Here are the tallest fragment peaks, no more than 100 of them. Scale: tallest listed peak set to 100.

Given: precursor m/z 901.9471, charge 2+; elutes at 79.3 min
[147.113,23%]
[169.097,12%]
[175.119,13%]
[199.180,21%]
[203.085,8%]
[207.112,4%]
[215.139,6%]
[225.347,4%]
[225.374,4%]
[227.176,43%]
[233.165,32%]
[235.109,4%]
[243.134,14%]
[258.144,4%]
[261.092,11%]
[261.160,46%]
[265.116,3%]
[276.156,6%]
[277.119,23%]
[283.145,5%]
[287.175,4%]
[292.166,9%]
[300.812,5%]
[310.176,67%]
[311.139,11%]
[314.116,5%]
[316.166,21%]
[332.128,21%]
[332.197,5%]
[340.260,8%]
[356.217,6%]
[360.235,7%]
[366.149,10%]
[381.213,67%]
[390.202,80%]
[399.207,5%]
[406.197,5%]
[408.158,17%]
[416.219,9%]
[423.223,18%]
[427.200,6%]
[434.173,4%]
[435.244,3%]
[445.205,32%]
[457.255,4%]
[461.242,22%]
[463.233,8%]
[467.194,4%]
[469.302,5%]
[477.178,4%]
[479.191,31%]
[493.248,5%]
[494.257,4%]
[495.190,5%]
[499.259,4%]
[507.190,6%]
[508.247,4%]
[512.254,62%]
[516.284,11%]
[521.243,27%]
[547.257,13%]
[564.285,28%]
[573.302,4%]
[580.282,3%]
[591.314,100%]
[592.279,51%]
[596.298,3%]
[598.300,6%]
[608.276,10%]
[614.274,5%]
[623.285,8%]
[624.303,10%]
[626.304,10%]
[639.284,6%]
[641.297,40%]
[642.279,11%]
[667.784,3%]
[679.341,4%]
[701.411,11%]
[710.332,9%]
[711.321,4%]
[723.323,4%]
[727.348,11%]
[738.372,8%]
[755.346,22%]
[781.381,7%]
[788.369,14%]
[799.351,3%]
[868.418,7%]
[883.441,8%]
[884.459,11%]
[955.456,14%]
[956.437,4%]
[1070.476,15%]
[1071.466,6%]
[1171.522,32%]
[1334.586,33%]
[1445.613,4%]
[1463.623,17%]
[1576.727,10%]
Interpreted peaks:
y1	175.119
y2	360.235
y5	781.381
y6	868.418
y7	955.456
y8	1070.476
y9	1171.522
y10	1334.586
y11	1463.623
y12	1576.727
b2	227.176
b3	340.260
b4	469.302
y11-H2O	1445.613
a2	199.180
Possible peptides: {"LLLEYTDSSYEEK(+57.02)R": "90%"}
PTMs: carbamidomethylation on K13
Calculated monoisotopic mass: 1801.8734 Da
Precursor mass error: +3.5 ppm
Share of listed intensity explained: 16%
Bond coverage: 10 of 13
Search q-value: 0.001
Measured neutral mass: 1801.880 Da
Residues whose order the peaks leave open: Y10-E12

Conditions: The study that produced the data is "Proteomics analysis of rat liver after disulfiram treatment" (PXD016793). The sample was taken from Rattus norvegicus. The digest was prepared with trypsin. Setup: Q Exactive, HCD.